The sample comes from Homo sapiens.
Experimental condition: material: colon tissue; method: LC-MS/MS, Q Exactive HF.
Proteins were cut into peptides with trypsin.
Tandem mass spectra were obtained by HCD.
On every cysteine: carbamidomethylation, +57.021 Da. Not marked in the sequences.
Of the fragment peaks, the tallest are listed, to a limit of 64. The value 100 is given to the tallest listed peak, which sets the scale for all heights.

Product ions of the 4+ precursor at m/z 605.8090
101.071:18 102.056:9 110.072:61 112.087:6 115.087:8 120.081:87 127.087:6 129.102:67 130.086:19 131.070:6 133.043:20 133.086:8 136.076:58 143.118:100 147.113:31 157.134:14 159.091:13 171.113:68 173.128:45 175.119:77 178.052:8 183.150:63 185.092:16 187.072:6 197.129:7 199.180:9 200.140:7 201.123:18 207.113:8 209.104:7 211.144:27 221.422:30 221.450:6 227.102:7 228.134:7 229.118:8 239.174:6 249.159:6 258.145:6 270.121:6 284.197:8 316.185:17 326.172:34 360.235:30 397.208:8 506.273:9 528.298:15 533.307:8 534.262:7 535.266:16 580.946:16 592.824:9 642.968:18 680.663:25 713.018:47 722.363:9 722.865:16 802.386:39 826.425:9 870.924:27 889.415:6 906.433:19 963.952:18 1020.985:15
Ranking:
* GIIPLDAHCCVEVLPDRDGKR, 99%
Mods: only the fixed ones | Matched intensity: 60% | Backbone bonds with an ion: 14 of 20 | Protein's organism: Homo sapiens | Measured neutral mass: 2419.207 Da | Stretches of unproven order: G1-I2, C10-V11, V13-D16, G19-K20
Marked peaks: y1+ at 175.119 | y3+ at 360.235 | y4+++ at 159.091 | y5++ at 316.185 | y9++ at 528.298 | y10++ at 592.824 | y12++ at 722.363 | y13++ at 802.386 | y13+++ at 535.266 | y14++ at 870.924 | y14+++ at 580.946 | y15++ at 906.433 | y16++ at 963.952 | y16+++ at 642.968 | y17+++ at 680.663 | y18+++ at 713.018 | b2+ at 171.113 | b3+ at 284.197 | y7-NH3+ at 826.425 | a2+ at 143.118 | int. IP-CO at 183.150 | int. DA at 187.072 | int. LD-CO at 201.123 | int. AH at 209.104 | int. IP at 211.144 | int. LD at 229.118 | int. PLD at 326.172 | int. PLDA at 397.208 | immonium E at 102.056 | immonium H at 110.072 | immonium R-NH3 at 112.087 | immonium C(cam) at 133.043